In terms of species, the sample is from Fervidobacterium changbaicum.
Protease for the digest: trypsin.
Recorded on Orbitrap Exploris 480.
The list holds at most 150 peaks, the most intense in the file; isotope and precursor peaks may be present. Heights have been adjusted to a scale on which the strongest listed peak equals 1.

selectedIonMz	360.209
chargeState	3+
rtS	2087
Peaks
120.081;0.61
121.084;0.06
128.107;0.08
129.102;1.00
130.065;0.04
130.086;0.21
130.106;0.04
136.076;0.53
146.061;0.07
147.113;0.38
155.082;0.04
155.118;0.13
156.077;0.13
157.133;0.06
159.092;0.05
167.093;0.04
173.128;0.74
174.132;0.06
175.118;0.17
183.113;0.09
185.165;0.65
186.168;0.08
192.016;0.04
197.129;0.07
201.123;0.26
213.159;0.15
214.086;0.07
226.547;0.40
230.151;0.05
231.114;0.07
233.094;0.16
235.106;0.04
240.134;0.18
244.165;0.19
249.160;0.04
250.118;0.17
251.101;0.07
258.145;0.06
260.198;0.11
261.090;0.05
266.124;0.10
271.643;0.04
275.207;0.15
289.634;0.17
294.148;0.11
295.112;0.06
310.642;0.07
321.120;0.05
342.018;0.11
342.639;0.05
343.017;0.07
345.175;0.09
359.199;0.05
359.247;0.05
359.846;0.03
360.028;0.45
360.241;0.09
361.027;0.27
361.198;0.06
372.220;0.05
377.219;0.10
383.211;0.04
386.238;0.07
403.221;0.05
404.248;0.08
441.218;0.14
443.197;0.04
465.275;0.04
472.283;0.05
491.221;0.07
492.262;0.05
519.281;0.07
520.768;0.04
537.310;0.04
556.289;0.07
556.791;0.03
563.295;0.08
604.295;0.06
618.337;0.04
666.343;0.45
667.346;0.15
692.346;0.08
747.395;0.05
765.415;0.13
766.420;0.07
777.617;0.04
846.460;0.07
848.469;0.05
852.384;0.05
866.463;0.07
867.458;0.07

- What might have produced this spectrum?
  IVTVFDEKK
Reliability: high
Alternatives: nothing close

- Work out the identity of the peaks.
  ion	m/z
y1	147.113
y2	275.207
y3	404.248
y4	519.281
y5	666.343
y6	765.415
y6 2+	383.211
y7	866.463
b2	213.159
y1-H2O	129.102
y1-NH3	130.086
y3-H2O	386.238
y6-H2O	747.395
a2	185.165
F immonium	120.081
F immonium iso1	121.084
y1-H2O iso1	130.106
a2 iso1	186.168
y5 iso1	667.346
y6 iso1	766.420